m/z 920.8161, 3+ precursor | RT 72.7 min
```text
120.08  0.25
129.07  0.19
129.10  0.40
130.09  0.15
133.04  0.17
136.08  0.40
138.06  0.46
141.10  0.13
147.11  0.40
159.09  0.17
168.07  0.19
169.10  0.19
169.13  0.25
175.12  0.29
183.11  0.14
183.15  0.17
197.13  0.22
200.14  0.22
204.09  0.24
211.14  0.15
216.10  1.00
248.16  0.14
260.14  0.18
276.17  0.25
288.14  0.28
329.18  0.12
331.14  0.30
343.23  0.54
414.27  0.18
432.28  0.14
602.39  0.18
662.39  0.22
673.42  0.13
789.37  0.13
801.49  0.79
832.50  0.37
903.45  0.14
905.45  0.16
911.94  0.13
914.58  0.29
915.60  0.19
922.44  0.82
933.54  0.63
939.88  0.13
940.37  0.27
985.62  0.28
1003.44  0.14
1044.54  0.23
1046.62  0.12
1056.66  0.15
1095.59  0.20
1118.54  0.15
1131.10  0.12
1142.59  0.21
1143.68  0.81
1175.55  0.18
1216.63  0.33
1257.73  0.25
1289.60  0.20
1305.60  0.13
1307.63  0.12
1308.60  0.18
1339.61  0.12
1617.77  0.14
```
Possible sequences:
1. TNIGNAYNP(ox)LTGIFTAPVKGLYYTR, probability 0.20
2. TNIGNAYNPLTGIFTAP(ox)VKGLYYTR, probability 0.15
Precursor neutral mass: 2759.426 Da
Peak annotations, taking the likeliest candidate: {"Imm-F": 120.08, "Imm-Y": 136.08, "y(1)": 175.12, "b(2)": 216.10, "y(2)": 276.17, "b(3)": 329.18, "y(19)²⁺": 1095.59, "y(20)²⁺": 1131.10, "b(11)": 1175.55, "y(22)²⁺": 1216.63}

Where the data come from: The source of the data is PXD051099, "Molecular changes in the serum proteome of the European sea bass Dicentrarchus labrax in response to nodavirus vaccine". The material is from Dicentrarchus labrax. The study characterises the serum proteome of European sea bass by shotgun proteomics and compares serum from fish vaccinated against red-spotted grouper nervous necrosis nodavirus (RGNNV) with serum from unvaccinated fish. Protease used: trypsin. MS/MS acquired on Orbitrap Exploris 480.